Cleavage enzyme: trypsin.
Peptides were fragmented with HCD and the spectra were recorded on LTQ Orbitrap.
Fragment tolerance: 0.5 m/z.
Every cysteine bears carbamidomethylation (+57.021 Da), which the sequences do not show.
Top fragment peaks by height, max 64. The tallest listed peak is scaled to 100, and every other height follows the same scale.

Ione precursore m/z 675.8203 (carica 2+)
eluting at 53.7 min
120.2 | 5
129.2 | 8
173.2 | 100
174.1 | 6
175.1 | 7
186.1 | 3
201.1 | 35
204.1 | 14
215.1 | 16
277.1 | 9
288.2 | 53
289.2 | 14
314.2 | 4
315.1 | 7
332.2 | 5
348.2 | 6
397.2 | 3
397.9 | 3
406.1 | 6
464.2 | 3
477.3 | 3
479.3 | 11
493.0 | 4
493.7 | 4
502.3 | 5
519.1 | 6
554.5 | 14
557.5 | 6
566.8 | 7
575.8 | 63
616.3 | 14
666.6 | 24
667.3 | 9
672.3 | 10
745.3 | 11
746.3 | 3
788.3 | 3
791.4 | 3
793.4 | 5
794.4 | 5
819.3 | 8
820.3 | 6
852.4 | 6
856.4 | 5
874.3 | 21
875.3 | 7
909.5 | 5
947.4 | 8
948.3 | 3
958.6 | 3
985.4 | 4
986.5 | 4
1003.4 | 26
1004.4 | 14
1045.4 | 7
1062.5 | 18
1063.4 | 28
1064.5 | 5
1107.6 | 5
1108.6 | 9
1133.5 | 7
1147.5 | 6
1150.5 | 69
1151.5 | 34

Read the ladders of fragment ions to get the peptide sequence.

The precursor appears at m/z 675.8203 with charge 2+; its neutral mass is 1349.626 Da.

The y ladder begins at 19.018 (water plus a proton) and is read from the C-terminus:
y2 204.1: +185.1 = a gap consistent with A + N, or G + K/Q
y3 332.2: +128.1 = K/Q
y4 479.3: +147.1 = F
y5 616.3: +137.0 = H
y6 745.3: +129.0 = E
y7 874.3: +129.0 = E
y8 1003.4: +129.1 = E
y9 1150.5: +147.1 = F
Step from the last y ion to MH+: 200.1 = a gap consistent with A + E, or L/I + S, or T + V

b ladder from the N-terminus, baseline proton = 1.007:
b2 201.1: +200.1 = a gap consistent with A + E, or L/I + S, or T + V
b3 348.2: +147.1 = F
b4 477.3: +129.1 = E
b? 1147.5: +670.2 = an unread stretch
Beyond the last b ion, up to the whole peptide (MH+, less water): 185.1 = a gap consistent with A + N, or G + K/Q

From these steps alone: [200.1]FEEEHF(K/Q)[185.1].

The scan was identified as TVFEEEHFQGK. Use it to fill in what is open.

TV weighs 200.116, for the gap of 200.1.
GK weighs 185.116, for the gap of 185.1.
The peptide's calculated mass is 1349.625 Da.

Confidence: confident
Peak assignments:
a2: 173.2
y9: 1150.5
y9^2: 575.8
b2: 201.1
y9 iso1: 1151.5
y8: 1003.4
precursor-18^2: 666.6
y7: 874.3
y2: 204.1
y5: 616.3
y8 iso1: 1004.4
y4: 479.3
y6: 745.3
y1-18: 129.2
y3-17: 315.1
y7 iso1: 875.3
y9-17: 1133.5
b9: 1147.5
b3: 348.2
y3: 332.2
y8^2: 502.3
immonium F: 120.2
y7-18: 856.4
y3-18: 314.2
y8-18: 985.4
y2-18: 186.1
y6 iso1: 746.3
b4: 477.3